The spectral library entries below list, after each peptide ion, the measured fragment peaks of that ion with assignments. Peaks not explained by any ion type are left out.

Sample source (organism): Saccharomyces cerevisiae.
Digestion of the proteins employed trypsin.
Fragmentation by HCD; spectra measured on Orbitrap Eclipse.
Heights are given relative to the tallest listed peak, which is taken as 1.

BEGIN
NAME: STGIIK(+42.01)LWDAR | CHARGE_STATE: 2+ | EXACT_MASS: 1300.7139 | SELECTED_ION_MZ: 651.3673
# mass,relative abundance,annotation
126.0914,0.27,imm. K(ac)-NH3
143.1180,0.16,imm. K(ac)
161.0923,0.10,a2
171.0768,0.11,b2-H2O
171.1132,0.03,int(GI)
175.1194,0.13,y1
189.0873,0.11,b2
228.0986,0.49,b3-H2O
229.1302,0.03,y2-NH3
246.1090,0.22,b3
246.1565,0.60,y2
256.2026,0.05,int(IK(+42.01)-CO)
272.1607,0.03,int(TGI)
284.1979,0.17,int(IK(+42.01))
331.1984,0.34,a4
341.1826,0.08,b4-H2O
359.1934,0.25,b4
361.1838,0.18,y3
397.2820,0.05,int(IIK(+42.01))
415.7304,0.05,y6++
444.2829,0.04,a5
454.2668,0.04,b5-H2O
454.3032,0.04,int(GIIK(+42.01))
472.2745,0.14,b5
530.2376,0.03,y4-NH3
547.2635,0.40,y4
585.3029,0.03,int(K(+42.01)LWD)
642.3766,0.04,b6
660.3475,0.59,y5
830.4528,0.96,y6
943.5367,1.00,y7
1056.6190,0.08,y8
1113.6428,0.32,y9
END
Chance of being right: 0.99